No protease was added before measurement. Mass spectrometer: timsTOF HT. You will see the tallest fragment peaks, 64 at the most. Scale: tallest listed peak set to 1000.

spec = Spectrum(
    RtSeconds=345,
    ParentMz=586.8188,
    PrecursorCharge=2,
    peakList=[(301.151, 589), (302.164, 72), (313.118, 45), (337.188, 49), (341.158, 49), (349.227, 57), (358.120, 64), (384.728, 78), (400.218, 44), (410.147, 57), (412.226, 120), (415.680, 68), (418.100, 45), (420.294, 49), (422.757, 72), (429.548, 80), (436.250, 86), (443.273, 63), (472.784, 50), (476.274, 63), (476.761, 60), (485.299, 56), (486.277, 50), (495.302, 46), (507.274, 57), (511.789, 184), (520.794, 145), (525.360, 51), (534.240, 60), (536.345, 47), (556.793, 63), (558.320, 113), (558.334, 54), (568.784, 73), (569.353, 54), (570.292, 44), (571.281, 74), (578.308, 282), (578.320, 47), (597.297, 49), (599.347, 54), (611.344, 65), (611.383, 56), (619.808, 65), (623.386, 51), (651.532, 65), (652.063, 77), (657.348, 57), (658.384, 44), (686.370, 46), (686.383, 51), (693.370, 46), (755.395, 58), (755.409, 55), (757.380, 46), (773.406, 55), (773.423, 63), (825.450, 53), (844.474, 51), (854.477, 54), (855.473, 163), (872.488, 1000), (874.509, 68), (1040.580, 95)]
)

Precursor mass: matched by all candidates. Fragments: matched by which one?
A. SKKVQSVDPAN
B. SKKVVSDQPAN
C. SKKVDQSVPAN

(C)

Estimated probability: 0.99
Annotated peaks:
301.151	y(3)
400.218	y(4)
476.274	b(9)-H2O^2+
476.761	b(9)-NH3^2+
511.789	b(10)-H2O^2+
520.794	b(10)^2+
558.320	b(5)
578.308	precursor-NH3^2+
597.297	y(6)-H2O
686.383	b(6)
755.409	b(7)-H2O
773.423	b(7)
854.477	b(8)-H2O
855.473	b(8)-NH3
872.488	b(8)
1040.580	b(10)